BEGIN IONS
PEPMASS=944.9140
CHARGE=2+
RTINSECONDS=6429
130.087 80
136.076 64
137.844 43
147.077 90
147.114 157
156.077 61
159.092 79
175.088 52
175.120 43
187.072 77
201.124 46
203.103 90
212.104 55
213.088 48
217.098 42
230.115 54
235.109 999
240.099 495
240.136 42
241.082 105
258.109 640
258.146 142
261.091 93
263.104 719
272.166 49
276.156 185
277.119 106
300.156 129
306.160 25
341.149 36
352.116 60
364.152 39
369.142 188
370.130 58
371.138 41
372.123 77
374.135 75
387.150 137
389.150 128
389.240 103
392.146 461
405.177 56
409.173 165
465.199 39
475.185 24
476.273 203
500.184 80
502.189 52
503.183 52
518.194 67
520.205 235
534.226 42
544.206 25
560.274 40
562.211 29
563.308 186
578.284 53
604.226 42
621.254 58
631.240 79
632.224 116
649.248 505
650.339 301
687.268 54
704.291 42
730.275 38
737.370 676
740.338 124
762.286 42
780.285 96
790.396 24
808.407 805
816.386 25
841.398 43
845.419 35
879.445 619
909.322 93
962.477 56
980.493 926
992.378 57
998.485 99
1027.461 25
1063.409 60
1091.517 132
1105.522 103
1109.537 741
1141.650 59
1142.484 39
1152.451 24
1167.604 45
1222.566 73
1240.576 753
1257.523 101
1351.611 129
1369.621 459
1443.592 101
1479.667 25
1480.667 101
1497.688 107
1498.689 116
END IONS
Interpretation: DFEQEMETAASSSSLEK (very high)
Matched intensity: 82%
Bonds covered: 15 of 16
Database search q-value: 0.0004
Species: Nematostella vectensis
Precursor neutral mass: 1887.813 Da
Cleavage: one end was not made by the enzyme
Order not shown by the fragments: D1-F2
Annotation:
- 235.109: a2+
- 980.493: y10+
- 808.407: y8+
- 1240.576: y12+
- 1109.537: y11+
- 263.104: b2+
- 737.370: y7+
- 258.109: internal EQ
- 879.445: y9+
- 649.248: b5+
- 240.099: internal EQ-H2O
- 392.146: b3+
- 1369.621: y13+
- 650.339: y6+
- 520.205: b4+
- 476.273: y4+
- 369.142: internal EQE-H2O
- 563.308: y5+
- 276.156: y2+
- 147.114: y1+
- 258.146: y2-H2O+
- 387.150: internal EQE
- 1091.517: y11-H2O+
- 1351.611: y13-H2O+
- 389.150: internal QEM
- 740.338: y14-H2O++
- 1498.689: y14+ iso1
- 632.224: b5-NH3+
- 1497.688: y14+
- 277.119: internal FE
- 389.240: y3+
- 780.285: b6+
- 261.091: internal EM
- 130.087: y1-NH3+
- 631.240: b5-H2O+
- 374.135: b3-H2O+
- 1222.566: y12-H2O+
- 518.194: internal EQEM
- 1063.409: b9-H2O+
- 621.254: a5+
- 992.378: b8-H2O+
- 405.177: internal FEQ
- 962.477: y10-H2O+
- 212.104: internal AAS-H2O
- 230.115: internal AAS
- 503.183: b4-NH3+
- 201.124: internal SL
- 762.286: b6-H2O+
- 371.138: internal QEM-H2O
- 364.152: a3+
- 1479.667: y14-H2O+
- 1152.451: b10+
- 790.396: y8-H2O+

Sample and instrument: Organism of origin: Nematostella vectensis. Three female polyps per tube frozen in liquid nitrogen, lysed in 8 M urea/400 mM ammonium bicarbonate, centrifuged, BCA assay; 10 µg protein analysed by LC-MS/MS on Q Exactive Plus, label-free quantification, technical triplicates. The sample: material: whole polyps (3 females pooled); strain: North Carolina population; treatment: control (20 °C, normal conditions). Digestion was done with trypsin. Fragmented by HCD.